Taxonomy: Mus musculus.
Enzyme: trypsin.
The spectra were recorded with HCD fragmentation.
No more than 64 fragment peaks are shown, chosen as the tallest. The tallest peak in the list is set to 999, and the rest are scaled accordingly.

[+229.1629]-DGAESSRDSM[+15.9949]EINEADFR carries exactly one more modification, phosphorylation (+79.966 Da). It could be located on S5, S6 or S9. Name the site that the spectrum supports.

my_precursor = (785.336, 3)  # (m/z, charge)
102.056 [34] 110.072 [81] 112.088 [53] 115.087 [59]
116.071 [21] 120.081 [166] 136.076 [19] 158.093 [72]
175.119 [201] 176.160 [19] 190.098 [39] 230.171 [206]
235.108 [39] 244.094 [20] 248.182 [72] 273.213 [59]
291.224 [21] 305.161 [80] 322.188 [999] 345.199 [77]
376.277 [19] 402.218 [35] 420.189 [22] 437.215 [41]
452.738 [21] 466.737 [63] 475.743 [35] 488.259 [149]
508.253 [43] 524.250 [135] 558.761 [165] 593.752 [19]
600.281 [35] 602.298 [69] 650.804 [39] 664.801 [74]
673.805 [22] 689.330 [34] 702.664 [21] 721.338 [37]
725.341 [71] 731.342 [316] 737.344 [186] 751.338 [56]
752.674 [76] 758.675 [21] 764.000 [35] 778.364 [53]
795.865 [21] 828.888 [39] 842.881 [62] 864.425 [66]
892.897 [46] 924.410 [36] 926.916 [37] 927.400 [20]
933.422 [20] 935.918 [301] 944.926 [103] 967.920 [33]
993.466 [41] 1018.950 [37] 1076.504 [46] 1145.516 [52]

b(7)++ at 466.737 and b(8)++ at 524.250 will fit S9 but will not fit S6. b(7)++ at 466.737, b(8)++ at 524.250 and b(5)+ at 689.330 can be matched with the modification on S9, but not with it on S5. Site = S9; peptide = [+229.1629]-DGAESSRDS[+79.9663]M[+15.9949]EINEADFR.

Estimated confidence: almost certain
Identified fragments: 175.119 = y(1)+, 322.188 = y(2)+, 437.215 = y(3)+, 508.253 = y(4)+, 751.338 = y(6)+, 864.425 = y(7)+, 993.466 = y(8)+, 345.199 = b(1)+, 402.218 = b(2)+, 602.298 = b(4)+, 689.330 = b(5)+, 466.737 = b(7)++, 524.250 = b(8)++, 158.093 = y(1)-NH3+, 305.161 = y(2)-NH3+, 420.189 = y(3)-NH3+, 1076.504 = y(9)-CH4SO+, 558.761 = b(9)-H3PO4++, 967.920 = b(16)-H3PO4++, 752.674 = precursor-H3PO4+++, 764.000 = precursor-CH4SO+++, 244.094 = internal NE, 102.056 = E immonium, 112.088 = R-NH3 immonium, 120.081 = F immonium, 230.171 = whole tag